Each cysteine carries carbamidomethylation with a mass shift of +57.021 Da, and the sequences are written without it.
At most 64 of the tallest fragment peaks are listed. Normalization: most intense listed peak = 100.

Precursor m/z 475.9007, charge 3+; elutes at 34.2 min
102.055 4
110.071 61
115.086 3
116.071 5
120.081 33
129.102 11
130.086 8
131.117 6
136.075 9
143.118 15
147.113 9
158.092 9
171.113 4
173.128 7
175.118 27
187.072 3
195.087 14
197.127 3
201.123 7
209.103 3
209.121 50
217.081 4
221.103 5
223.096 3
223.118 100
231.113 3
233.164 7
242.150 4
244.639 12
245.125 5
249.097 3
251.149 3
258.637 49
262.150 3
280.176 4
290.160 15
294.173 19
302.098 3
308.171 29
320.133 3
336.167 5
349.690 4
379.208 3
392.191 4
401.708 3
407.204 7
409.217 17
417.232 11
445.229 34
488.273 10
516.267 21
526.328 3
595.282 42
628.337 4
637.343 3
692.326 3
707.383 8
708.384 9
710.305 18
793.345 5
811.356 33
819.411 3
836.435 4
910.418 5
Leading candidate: HGLHAVTDGEFSR, 99%
Formula: C61H92N20O20 | Monoisotopic mass: 1424.6797 Da | Precursor mass error: +0.4 ppm | Matched intensity: 75% | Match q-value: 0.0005 | Measured neutral mass: 1424.680 Da | Residues whose order the peaks leave open: H1-G2, G9-E10
Matched peaks: Imm-E at 102.055 | Imm-H at 110.071 | Imm-F at 120.081 | int. GL-28 at 143.118 | y1-17 at 158.092 | int. GL at 171.113 | int. VT-28 at 173.128 | y1 at 175.118 | int. GE at 187.072 | b2 at 195.087 | int. VT at 201.123 | int. HA at 209.103 | int. TD at 217.081 | b4^2 at 223.118 | y2-17 at 245.125 | int. LH at 251.149 | b5^2 at 258.637 | y2 at 262.150 | a3 at 280.176 | b3-18 at 290.160 | int. DGE at 302.098 | b3 at 308.171 | b7-18^2 at 349.690 | int. GLHA at 379.208 | y3-17 at 392.191 | b8-18^2 at 407.204 | y3 at 409.217 | a4 at 417.232 | b4 at 445.229 | a5 at 488.273 | b5 at 516.267 | y5 at 595.282 | y6 at 710.305 | y7-18 at 793.345 | y7 at 811.356 | y8 at 910.418

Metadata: Peptides were generated by digestion with trypsin. For these measurements the instrument was Q Exactive and fragmentation was done by HCD.